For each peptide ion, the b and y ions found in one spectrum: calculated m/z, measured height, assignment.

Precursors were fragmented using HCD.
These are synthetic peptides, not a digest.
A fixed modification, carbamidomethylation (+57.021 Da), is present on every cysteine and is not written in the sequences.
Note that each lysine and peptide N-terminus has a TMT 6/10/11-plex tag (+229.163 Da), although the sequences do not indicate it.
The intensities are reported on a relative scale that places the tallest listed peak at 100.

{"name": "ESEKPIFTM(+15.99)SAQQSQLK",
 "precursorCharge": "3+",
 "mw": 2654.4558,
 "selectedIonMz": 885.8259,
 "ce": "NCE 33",
 "peaks": [[359.2128,28,"b1"],[376.2757,100,"y1"],[446.2448,14,"b2"],[466.7763,44,"b4^2"],[489.3598,54,"y2"],[515.3027,19,"b5^2"],[516.3060,2,"y7^2"],[571.8447,51,"b6^2"],[575.2874,32,"b3"],[617.4184,29,"y3"],[645.3789,46,"b7^2"],[695.9028,45,"b8^2"],[704.4504,65,"y4"],[757.3978,2,"y11^2"],[769.4205,7,"b9^2"],[812.9365,9,"b10^2"],[813.9398,2,"y12^2"],[832.5090,33,"y5"],[848.4550,6,"b11^2"],[912.4843,3,"b12^2"],[932.5453,35,"b4"],[960.5676,26,"y6"],[1029.5980,11,"b5"],[1031.6046,18,"y7"],[1105.6163,5,"y15^2"],[1118.6367,17,"y8"],[1142.6821,15,"b6"],[1289.7506,9,"b7"],[1390.7982,6,"b8"]]}

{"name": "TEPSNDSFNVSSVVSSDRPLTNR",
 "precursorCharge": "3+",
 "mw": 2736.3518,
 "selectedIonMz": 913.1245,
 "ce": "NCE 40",
 "peaks": [[175.1190,70,"y1"],[289.1619,10,"y2"],[331.2179,46,"b1"],[378.7274,55,"y6^2"],[390.2096,10,"y3"],[460.2605,100,"b2"],[523.2729,8,"y9^2"],[600.3464,71,"y5"],[644.3453,23,"b4"],[709.3734,10,"y13^2"],[756.4475,36,"y6"],[758.3882,19,"b5"],[758.9075,10,"y14^2"],[873.4152,70,"b6"],[932.9792,44,"y17^2"],[960.4471,60,"b7"],[1107.5156,20,"b8"],[1139.5565,37,"y21^2"],[1221.5585,24,"b9"]]}

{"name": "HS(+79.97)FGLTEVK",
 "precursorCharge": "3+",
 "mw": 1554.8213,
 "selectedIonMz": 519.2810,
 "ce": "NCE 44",
 "peaks": [[184.1182,4,"b1^2"],[267.6174,8,"b2^2"],[341.1516,7,"b3^2"],[367.2291,22,"b1"],[369.6623,19,"b4^2"],[376.2757,100,"y1"],[475.3441,76,"y2"],[534.2275,5,"b2"],[604.3867,28,"y3"],[705.4344,26,"y4"],[738.3174,12,"b4"],[851.4014,1,"b5"]]}

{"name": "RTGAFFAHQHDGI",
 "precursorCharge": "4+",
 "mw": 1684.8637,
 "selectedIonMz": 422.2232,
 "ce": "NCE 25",
 "peaks": [[132.1019,13,"y1"],[189.1234,10,"y2"],[193.6393,1,"b1^2"],[304.1503,3,"y3"],[353.6670,8,"y6^2"],[373.2083,9,"b8^3"],[381.7266,12,"b5^2"],[415.8945,6,"b9^3"],[441.2092,3,"y4"],[455.2608,24,"b6^2"],[461.5808,17,"b10^3"],[490.7794,46,"b7^2"],[499.9231,62,"b11^3"],[518.9303,100,"b12^3"],[559.3088,15,"b8^2"],[569.2678,6,"y5"],[623.3381,24,"b9^2"],[706.3267,5,"y6"]]}